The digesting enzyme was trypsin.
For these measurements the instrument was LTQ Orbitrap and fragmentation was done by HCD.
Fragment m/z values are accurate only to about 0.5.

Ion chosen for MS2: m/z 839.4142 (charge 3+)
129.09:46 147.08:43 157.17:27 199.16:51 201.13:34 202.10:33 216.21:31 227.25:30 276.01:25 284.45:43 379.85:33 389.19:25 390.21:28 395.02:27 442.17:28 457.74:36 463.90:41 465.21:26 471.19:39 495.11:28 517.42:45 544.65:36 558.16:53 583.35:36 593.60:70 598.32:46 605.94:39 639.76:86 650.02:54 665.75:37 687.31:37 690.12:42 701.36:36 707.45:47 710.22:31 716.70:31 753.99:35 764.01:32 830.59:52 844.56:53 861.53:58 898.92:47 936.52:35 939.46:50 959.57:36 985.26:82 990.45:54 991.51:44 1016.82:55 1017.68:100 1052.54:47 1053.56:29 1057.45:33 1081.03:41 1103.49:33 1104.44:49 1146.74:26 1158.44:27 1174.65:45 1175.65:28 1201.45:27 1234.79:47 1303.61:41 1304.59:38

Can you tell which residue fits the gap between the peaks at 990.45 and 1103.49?
The separation is 113.04, consistent with leucine or isoleucine (L/I) at residue mass 113.08.

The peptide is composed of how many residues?
Residues: 22.

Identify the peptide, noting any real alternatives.
KPEKDEWGSGVEALEC[+57.0215]ALQLEK (0.99)

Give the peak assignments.
- 129.09: y1-H2O+
- 147.08: y1+
- 276.01: y2+
- 389.19: y3+
- 465.21: b4-H2O+
- 517.42: y4+
- 598.32: b5+
- 701.36: y6+
- 707.45: b13++
- 764.01: b14++
- 861.53: y7+
- 990.45: y8+
- 1017.68: y18++
- 1057.45: b9+
- 1103.49: y9+
- 1174.65: y10+
- 1175.65: y10+ isotope
- 1303.61: y11+
- 1304.59: y11+ isotope

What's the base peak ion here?
For m/z 1017.68, the assignment is y18++: the last 18 residues (DEWGSGVEALECALQLEK), charge 2+.